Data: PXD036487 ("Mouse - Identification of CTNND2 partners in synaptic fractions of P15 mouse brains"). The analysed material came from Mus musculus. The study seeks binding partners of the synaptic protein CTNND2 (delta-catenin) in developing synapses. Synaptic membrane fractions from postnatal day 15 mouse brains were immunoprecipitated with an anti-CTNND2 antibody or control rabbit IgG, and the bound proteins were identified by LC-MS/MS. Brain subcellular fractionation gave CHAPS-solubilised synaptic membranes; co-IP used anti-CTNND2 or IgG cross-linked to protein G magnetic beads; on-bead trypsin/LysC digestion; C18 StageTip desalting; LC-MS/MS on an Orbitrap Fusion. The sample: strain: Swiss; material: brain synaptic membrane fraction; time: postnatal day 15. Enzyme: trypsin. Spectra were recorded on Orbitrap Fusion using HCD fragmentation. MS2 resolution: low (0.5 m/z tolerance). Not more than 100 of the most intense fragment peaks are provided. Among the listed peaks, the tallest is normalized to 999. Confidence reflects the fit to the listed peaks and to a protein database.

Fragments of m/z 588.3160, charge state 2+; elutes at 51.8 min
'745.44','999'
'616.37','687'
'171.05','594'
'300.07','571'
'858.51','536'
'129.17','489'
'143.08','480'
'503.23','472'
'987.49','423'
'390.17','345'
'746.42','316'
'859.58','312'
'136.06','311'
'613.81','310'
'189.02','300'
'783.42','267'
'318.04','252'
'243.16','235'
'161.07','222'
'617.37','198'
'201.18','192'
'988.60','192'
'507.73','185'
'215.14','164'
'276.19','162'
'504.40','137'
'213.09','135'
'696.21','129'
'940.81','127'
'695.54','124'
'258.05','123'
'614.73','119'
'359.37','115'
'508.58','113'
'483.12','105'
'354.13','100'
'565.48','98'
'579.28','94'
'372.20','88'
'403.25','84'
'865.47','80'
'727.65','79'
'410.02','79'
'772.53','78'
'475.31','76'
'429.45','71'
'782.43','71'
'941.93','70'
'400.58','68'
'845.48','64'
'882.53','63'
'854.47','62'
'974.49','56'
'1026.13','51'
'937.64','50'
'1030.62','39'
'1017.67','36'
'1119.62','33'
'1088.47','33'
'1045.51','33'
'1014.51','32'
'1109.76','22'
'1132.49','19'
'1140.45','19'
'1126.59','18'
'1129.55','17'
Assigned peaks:
  276.19 y2
  390.17 y3
  503.23 y4
  616.37 y5
  745.44 y6
  858.51 y7
  987.49 y8
  1088.47 y9
  189.02 b2
  318.04 b3
  258.05 y2-H2O
  372.20 y3-H2O
  171.05 b2-H2O
  300.07 b3-H2O
  882.53 b8-H2O
  161.07 a2
  403.25 a4
  579.28 precursor-H2O^2+
  504.40 y4 13C
  617.37 y5 13C
  746.42 y6 13C
  859.58 y7 13C
  988.60 y8 13C
Rank 1: STELELLNTR (0.99)
PTMs: none
Chemical formula: C49H86N14O19
Error: -1.6 ppm
Backbone bonds with an ion: 8 of 9
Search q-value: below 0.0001
Stretches of unproven order: T9-R10